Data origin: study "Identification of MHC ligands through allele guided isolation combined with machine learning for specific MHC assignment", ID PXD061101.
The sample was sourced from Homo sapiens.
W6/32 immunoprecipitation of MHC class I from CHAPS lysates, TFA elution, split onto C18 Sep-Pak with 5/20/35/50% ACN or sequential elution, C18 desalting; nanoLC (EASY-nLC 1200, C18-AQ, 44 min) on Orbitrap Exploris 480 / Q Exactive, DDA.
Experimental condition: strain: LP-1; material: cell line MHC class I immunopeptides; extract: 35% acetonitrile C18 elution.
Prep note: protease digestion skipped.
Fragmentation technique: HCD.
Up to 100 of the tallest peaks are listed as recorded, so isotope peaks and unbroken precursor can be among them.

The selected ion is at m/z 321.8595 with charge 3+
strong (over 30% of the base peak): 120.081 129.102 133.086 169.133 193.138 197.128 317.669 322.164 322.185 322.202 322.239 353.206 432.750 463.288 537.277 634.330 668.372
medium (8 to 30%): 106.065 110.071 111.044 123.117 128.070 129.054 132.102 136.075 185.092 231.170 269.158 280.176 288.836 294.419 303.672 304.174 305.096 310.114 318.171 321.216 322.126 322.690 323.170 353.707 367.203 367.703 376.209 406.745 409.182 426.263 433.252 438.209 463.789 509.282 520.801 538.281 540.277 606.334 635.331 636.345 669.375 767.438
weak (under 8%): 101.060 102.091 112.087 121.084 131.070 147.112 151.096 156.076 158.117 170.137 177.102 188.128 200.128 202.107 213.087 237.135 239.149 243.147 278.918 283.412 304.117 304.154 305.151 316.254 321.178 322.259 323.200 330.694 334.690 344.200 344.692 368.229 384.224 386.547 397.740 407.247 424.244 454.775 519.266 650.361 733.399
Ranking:
* VPVKGDHVI, confident, 99%
Calculated mass: 962.5549 Da; Error: +1.8 ppm; Matched intensity: 29%; Bonds covered: 7 of 8; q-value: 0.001; Taxon: Homo sapiens; Measured neutral mass: 962.557 Da; Residues whose order the peaks leave open: G5-D6
Annotation: 169.133 a2 | 668.372 y6 | 432.750 y8++ | 634.330 PVKGDH internal | 197.128 b2 | 367.203 b7++ | 438.209 KGDH internal | 132.102 y1 | 110.071 immonium H | 767.438 y7 | 310.114 GDH internal | 288.836 y8+++ | 669.375 y6 13C | 409.182 GDHV internal | 540.277 y5 | 231.170 y2 | 367.703 b7++ 13C | 433.252 y8++ 13C | 635.331 PVKGDH internal 13C | 368.229 y3 | 334.690 y6++ | 170.137 a2 13C | 384.224 y7++ | 733.399 b7 | 650.361 y6-H2O